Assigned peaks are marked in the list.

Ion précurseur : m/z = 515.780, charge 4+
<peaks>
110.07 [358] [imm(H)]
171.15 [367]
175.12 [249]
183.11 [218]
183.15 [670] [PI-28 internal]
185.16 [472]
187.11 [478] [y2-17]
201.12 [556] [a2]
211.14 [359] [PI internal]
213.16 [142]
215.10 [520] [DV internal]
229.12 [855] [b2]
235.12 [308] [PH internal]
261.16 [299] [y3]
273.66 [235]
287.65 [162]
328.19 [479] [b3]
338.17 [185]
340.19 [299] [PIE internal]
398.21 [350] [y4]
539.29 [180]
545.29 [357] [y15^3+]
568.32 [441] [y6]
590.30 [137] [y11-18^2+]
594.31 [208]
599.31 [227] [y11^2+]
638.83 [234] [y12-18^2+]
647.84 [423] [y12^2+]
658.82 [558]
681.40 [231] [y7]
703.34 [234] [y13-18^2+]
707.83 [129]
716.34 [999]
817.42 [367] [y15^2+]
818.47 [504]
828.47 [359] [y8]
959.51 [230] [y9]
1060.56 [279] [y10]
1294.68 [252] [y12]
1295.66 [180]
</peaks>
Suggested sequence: IDVVPIEPHTMFLGIHGGK (99%)
Theoretical neutral mass: 2059.0925 Da
Share of listed intensity explained: 66%
Bonds covered: 12 of 18

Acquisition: Taxonomy: Bos taurus. Experimental condition: strain: Holstein; material: rumen epithelium. Proteins were proteolysed with trypsin. Run on Q Exactive HF, fragmented with HCD.